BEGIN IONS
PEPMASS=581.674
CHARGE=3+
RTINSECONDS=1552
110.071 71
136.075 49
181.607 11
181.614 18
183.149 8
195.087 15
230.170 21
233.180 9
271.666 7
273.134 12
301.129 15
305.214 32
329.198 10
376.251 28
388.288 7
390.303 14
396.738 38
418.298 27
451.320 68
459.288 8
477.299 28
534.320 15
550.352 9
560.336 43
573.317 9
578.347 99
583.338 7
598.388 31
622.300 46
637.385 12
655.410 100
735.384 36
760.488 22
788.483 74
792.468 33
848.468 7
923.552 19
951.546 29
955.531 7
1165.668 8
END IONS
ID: (+304.21)-ATTPLYHGFK(+304.21) (prob. 99%)
Calculated mass: 1742.0012 Da
Matched intensity: 77%
Bonds covered: 8 of 9
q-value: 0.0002
From protein: E3 ubiquitin-protein ligase UBR4 (UBR4, Q5T4S7)
Protein positions: 903-912
Taxon: Homo sapiens
Neutral mass: 1742.000 Da
Order not shown by the fragments: P4-L5
Assigned peaks: y1 at 451.320, y2 at 598.388, y3 at 655.410, y4 at 792.468, y4++ at 396.738, y5 at 955.531, y7 at 1165.668, y7++ at 583.338, b1 at 376.251, b2 at 477.299, b3 at 578.347, b5 at 788.483, b6 at 951.546, b8++ at 573.317, b2-H2O at 459.288, b3-H2O at 560.336, a3 at 550.352, a5 at 760.488, a6 at 923.552, HG internal at 195.087, YH-CO internal at 273.134, YH internal at 301.129, imm H at 110.071, imm Y at 136.075, intact tag at 305.214

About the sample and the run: Source species: Homo sapiens. Urea lysis, reduction and alkylation, chloroform-methanol precipitation, LysC/trypsin digestion, TMT labelling, basic pH reversed-phase fractionation (96 concatenated to 24, 12 analysed), LC-MS/MS on Orbitrap Eclipse. Recorded for this sample: material: Merkel cell carcinoma cells. Protein digestion was performed with trypsin. Recorded with HCD fragmentation (instrument: Orbitrap Eclipse).